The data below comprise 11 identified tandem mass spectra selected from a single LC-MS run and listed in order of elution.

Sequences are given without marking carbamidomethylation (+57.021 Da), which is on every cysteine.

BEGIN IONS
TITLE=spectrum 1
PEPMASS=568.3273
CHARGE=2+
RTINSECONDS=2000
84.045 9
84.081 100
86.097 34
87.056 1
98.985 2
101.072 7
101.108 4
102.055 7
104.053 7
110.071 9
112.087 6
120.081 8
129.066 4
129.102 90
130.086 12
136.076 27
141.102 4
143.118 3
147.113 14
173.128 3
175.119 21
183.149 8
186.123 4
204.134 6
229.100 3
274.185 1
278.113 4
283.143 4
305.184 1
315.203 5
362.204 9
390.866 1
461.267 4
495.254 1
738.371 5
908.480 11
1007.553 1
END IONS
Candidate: KVGIYNVGTGK (firm, 99%)
Chemical formula: C51H86N14O15 | Calculated monoisotopic mass: 1134.6397 Da | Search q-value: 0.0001 | Precursor neutral mass: 1134.640 Da
Peak labels: imm K-NH3 (84.081) | imm L/I (86.097) | imm N (87.056) | a1 (101.108) | y1-H2O (129.102) | y1-NH3 (130.086) | imm Y (136.076) | y1 (147.113) | y2-H2O (186.123) | y2 (204.134) | y3 (305.184) | y4 (362.204) | y5 (461.267) | y7 (738.371) | y9 (908.480) | y10 (1007.553)

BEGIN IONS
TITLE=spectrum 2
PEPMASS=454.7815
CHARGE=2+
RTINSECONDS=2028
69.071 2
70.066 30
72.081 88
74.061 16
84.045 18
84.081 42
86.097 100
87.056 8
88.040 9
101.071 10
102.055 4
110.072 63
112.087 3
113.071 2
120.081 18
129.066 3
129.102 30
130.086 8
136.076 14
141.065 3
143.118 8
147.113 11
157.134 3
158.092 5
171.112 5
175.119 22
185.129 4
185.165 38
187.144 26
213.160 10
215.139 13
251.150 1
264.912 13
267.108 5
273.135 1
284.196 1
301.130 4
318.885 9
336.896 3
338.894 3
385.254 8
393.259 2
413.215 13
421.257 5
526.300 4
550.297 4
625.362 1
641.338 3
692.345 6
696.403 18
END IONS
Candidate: VLAVLHEK (good, 95%)
Chemical formula: C42H73N11O11 | Calculated monoisotopic mass: 907.5491 Da | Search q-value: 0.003 | Precursor neutral mass: 907.548 Da
Peak labels: imm V (72.081) | imm E-H2O (84.045) | imm K-NH3 (84.081) | imm L/I (86.097) | imm E (102.055) | imm H (110.072) | y1-H2O (129.102) | y1-NH3 (130.086) | internal AV-CO (143.118) | y1 (147.113) | internal LA-CO (157.134) | internal AV (171.112) | internal LA (185.129) | a2 (185.165) | b2 (213.160) | internal LH (251.150) | internal HE (267.108) | b3 (284.196) | y3 (413.215) | internal AVLH (421.257) | y4 (526.300) | y5 (625.362) | y6 (696.403)

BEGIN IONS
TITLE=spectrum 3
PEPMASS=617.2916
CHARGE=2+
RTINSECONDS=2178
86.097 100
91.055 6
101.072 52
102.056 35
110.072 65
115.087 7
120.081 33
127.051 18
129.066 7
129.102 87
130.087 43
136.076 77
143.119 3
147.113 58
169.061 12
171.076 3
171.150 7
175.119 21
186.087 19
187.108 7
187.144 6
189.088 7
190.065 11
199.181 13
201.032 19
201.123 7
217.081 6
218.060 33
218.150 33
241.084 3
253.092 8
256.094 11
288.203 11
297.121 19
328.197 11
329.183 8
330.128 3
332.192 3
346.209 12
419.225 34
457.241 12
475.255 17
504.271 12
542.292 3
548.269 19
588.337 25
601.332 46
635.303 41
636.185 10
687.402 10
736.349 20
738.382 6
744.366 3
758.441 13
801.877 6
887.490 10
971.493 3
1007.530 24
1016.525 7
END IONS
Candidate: GCEEAVIEQAK (firm, 99%)
Chemical formula: C50H84N14O20S | Calculated monoisotopic mass: 1232.5707 Da | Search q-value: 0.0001 | Precursor neutral mass: 1232.569 Da
Peak labels: imm L/I (86.097) | imm Q (101.072) | imm E (102.056) | y1-H2O (129.102) | y1-NH3 (130.087) | y1 (147.113) | a2 (190.065) | y2-NH3 (201.123) | b2 (218.060) | y2 (218.150) | y3-H2O (328.197) | y3-NH3 (329.183) | internal EEA (330.128) | y3 (346.209) | y4-H2O (457.241) | y4 (475.255) | y5 (588.337) | y6 (687.402) | y7 (758.441) | y8 (887.490) | y9 (1016.525)

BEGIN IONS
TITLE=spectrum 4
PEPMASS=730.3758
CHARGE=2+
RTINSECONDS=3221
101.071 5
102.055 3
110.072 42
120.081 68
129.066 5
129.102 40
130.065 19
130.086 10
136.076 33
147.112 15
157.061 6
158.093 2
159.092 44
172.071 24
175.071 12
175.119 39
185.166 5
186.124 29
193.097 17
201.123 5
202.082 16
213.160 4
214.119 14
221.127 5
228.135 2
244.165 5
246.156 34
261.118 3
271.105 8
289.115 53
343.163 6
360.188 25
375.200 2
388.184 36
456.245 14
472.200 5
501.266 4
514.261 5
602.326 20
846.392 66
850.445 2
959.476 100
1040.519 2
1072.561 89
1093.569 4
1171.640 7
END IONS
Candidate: SSNVLLDENLEAR (firm, 99%)
Chemical formula: C60H102N18O24 | Calculated monoisotopic mass: 1458.7314 Da | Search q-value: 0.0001 | Precursor neutral mass: 1458.737 Da
Peak labels: imm E (102.055) | b2-H2O (157.061) | y1-NH3 (158.093) | b2 (175.071) | y1 (175.119) | internal VL-CO (185.166) | internal NV-CO (186.124) | internal SN (202.082) | internal VL (213.160) | internal NV (214.119) | internal NL (228.135) | y2 (246.156) | a3 (261.118) | b3-H2O (271.105) | b3 (289.115) | a4 (360.188) | y3 (375.200) | b4 (388.184) | b5 (501.266) | y5 (602.326) | y7 (846.392) | y8 (959.476) | y9 (1072.561) | y10 (1171.640)

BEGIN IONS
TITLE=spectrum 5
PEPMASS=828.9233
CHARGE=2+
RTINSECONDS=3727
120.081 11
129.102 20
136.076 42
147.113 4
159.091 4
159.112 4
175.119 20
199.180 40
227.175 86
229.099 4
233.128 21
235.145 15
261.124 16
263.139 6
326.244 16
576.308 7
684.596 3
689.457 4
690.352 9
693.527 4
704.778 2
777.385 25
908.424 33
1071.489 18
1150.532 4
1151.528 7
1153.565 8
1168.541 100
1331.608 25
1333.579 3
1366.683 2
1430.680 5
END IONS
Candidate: LLVYPYMSNGSVASR (firm, 99%)
Chemical formula: C74H117N19O22S | Calculated monoisotopic mass: 1655.8341 Da | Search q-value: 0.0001 | Precursor neutral mass: 1655.832 Da
Peak labels: imm Y (136.076) | y1 (175.119) | a2 (199.180) | b2 (227.175) | internal YP-CO (233.128) | internal VY-CO (235.145) | internal YP (261.124) | internal VY (263.139) | b3 (326.244) | y6 (576.308) | y7 (690.352) | y8 (777.385) | y9 (908.424) | y10 (1071.489) | y11-H2O (1150.532) | y11 (1168.541) | y12 (1331.608) | y13 (1430.680)

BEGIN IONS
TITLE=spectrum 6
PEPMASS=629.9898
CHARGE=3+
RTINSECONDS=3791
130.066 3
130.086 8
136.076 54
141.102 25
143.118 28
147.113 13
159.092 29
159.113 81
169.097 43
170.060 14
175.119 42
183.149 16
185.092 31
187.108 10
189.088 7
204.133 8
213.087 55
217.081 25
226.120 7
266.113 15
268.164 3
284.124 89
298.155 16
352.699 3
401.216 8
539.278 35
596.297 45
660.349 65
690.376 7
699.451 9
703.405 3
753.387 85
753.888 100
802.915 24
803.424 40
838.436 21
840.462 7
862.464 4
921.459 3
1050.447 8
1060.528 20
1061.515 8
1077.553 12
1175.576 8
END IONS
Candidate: DPAVWKNPFEFRPER (firm, 99%)
Chemical formula: C88H126N24O23 | Calculated monoisotopic mass: 1886.9428 Da | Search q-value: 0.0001 | Organism: Arabidopsis thaliana | Precursor neutral mass: 1886.948 Da
Peak labels: internal PA-CO (141.102) | imm W (159.092) | internal PA (169.097) | y1 (175.119) | a2 (185.092) | b2 (213.087) | b3-H2O (266.113) | internal PAV (268.164) | b3 (284.124) | y5(2+) (352.699) | y3 (401.216) | y8(2+) (539.278) | y9(2+) (596.297) | y10(2+) (660.349) | y11(2+) (753.387) | y11(2+) iso1 (753.888) | y12(2+) (802.915) | y12(2+) iso1 (803.424) | y13(2+) (838.436) | y8-NH3 (1060.528) | y8 (1077.553)

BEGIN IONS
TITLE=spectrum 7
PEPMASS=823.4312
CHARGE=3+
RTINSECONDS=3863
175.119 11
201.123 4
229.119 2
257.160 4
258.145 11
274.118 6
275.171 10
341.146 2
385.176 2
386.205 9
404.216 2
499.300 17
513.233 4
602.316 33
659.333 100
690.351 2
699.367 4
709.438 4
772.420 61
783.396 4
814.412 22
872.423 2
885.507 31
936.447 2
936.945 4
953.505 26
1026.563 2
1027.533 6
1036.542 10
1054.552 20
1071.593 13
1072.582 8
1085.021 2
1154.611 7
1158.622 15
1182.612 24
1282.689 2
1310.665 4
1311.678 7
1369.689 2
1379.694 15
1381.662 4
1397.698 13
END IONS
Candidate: AALSRPLDETQQSWLLGPTEQK (firm, 99%)
Chemical formula: C108H174N30O36 | Calculated monoisotopic mass: 2467.2707 Da | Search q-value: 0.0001 | Precursor neutral mass: 2467.272 Da
Peak labels: internal LS (201.123) | internal LD (229.119) | y2-H2O (257.160) | y2-NH3 (258.145) | internal SW (274.118) | y2 (275.171) | y3-H2O (386.205) | y3 (404.216) | b5 (499.300) | y5 (602.316) | y6 (659.333) | b13-H2O(2+) (690.351) | b7 (709.438) | y7 (772.420) | b14-H2O(2+) (783.396) | y14-NH3(2+) (814.412) | y8 (885.507) | b9 (953.505) | a10 (1026.563) | b10-H2O (1036.542) | b10 (1054.552) | y9 (1071.593) | y20-H2O(2+) (1154.611) | y10 (1158.622) | b11 (1182.612) | b12 (1310.665) | b13-H2O (1379.694) | b13 (1397.698)

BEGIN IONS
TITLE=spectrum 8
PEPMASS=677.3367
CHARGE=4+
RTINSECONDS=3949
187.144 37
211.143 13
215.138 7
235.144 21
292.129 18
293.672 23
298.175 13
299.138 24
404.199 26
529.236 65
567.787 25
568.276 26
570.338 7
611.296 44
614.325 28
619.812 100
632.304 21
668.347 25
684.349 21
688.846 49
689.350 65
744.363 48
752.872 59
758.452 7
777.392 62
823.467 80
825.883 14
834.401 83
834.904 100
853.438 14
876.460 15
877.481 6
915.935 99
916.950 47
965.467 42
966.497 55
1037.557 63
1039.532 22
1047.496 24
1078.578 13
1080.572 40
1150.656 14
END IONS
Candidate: M[+15.9949]KQPIYVYYQLENFYQNHRR (good, 90%)
Chemical formula: C124H180N34O33S | Calculated monoisotopic mass: 2705.3173 Da | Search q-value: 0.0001 | Precursor neutral mass: 2705.318 Da
Peak labels: internal PI (211.143) | internal YQ (292.129) | b3 (404.199) | y8(2+) (567.787) | internal YYQL (568.276) | b5 (614.325) | y9(2+) (632.304) | y10(2+) (688.846) | y10(2+) iso1 (689.350) | y11-NH3(2+) (744.363) | y11(2+) (752.872) | b6 (777.392) | y12-NH3(2+) (825.883) | y12(2+) (834.401) | b13-H2O(2+) (834.904) | b7 (876.460) | y13(2+) (915.935) | y14(2+) (965.467) | b8 (1039.532)

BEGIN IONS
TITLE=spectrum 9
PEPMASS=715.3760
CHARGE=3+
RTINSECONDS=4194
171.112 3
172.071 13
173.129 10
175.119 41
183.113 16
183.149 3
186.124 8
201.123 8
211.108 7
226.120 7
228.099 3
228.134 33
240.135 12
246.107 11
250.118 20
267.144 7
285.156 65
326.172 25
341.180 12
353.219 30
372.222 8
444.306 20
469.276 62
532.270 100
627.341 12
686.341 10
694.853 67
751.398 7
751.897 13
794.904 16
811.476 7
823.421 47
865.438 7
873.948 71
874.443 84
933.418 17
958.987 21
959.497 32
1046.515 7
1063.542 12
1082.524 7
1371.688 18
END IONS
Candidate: LNGLTGSLPLDLGSCSDLRR (firm, 99%)
Chemical formula: C89H154N28O31S | Calculated monoisotopic mass: 2143.1056 Da | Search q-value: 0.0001 | Precursor neutral mass: 2143.106 Da
Peak labels: internal GL (171.112) | internal NG (172.071) | internal SL-CO (173.129) | y1 (175.119) | internal SL-H2O (183.113) | internal SL (201.123) | b2-NH3 (211.108) | internal TGS-H2O (228.099) | b2 (228.134) | internal TGS (246.107) | b3-H2O (267.144) | b3 (285.156) | internal PLD (326.172) | y3 (444.306) | y9(2+) (532.270) | y12-NH3(2+) (686.341) | y12(2+) (694.853) | y13(2+) (751.398) | y13(2+) iso1 (751.897) | y14(2+) (794.904) | y15(2+) (823.421) | y16-NH3(2+) (865.438) | y16(2+) (873.948) | y16(2+) iso1 (874.443) | y8-NH3 (933.418) | y18(2+) (958.987) | y18(2+) iso1 (959.497) | y9-NH3 (1046.515) | y9 (1063.542) | y12-NH3 (1371.688)

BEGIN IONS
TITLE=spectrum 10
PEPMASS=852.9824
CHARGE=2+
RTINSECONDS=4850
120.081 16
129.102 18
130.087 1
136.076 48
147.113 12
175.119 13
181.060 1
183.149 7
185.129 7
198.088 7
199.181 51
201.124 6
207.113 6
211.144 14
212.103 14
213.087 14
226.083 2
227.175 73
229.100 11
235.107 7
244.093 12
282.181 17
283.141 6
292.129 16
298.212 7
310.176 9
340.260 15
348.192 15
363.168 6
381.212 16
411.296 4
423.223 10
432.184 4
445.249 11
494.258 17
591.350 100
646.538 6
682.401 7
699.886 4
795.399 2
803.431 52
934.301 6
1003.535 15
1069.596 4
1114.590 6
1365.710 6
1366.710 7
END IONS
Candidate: ILIAYQSIPDPLAYK (firm, 99%)
Chemical formula: C82H129N17O22 | Calculated monoisotopic mass: 1703.9498 Da | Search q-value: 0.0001 | Precursor neutral mass: 1703.950 Da
Peak labels: y1-H2O (129.102) | y1-NH3 (130.087) | imm Y (136.076) | y1 (147.113) | internal IP-CO (183.149) | internal IA (185.129) | a2 (199.181) | internal SI (201.124) | internal AY-CO (207.113) | internal IP (211.144) | internal PD (213.087) | b2 (227.175) | internal AY (235.107) | internal PLA (282.181) | internal YQ (292.129) | internal LIA (298.212) | y2 (310.176) | b3 (340.260) | internal IAY (348.192) | internal AYQ (363.168) | y3 (381.212) | b4 (411.296) | internal IPDP (423.223) | internal PDPLA (494.258) | y5 (591.350) | y7 (803.431) | y12 (1365.710) | y12 iso1 (1366.710)

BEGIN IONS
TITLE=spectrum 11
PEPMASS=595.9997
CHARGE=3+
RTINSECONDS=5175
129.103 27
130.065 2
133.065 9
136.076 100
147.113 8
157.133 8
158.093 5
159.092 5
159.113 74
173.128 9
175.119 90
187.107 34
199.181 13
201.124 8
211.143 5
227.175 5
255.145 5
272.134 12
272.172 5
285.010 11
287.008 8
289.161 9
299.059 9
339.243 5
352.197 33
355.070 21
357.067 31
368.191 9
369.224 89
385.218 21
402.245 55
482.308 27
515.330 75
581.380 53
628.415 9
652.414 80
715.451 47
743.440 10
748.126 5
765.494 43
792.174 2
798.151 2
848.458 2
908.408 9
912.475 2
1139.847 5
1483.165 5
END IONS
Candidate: SVSGASSFNALLAVLPPR (firm, 99%)
Chemical formula: C80H132N22O24 | Calculated monoisotopic mass: 1784.9785 Da | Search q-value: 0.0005 | Precursor neutral mass: 1784.977 Da
Peak labels: y1-NH3 (158.093) | a2 (159.113) | y1 (175.119) | b2 (187.107) | internal LL-CO (199.181) | internal LP (211.143) | internal LL (227.175) | y2-NH3 (255.145) | y2 (272.172) | y3-NH3 (352.197) | y3 (369.224) | y4 (482.308) | y5 (581.380) | y6 (652.414) | y7 (765.494) | b10 (908.408)

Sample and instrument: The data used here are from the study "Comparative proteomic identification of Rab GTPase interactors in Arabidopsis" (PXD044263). Organism(s): Arabidopsis thaliana. Conditions of this sample: strain: Col-0; material: roots; treatment: naphthyl acetic acid; dose: 5 µM; time: 3 days after treatment (17 days growth); medium: 0.3x Murashige and Skoog, 1% sucrose, liquid; extract: anti-GFP co-immunoprecipitation of crosslinked microsomes. Proteins were digested with trypsin. MS instrument: Q Exactive.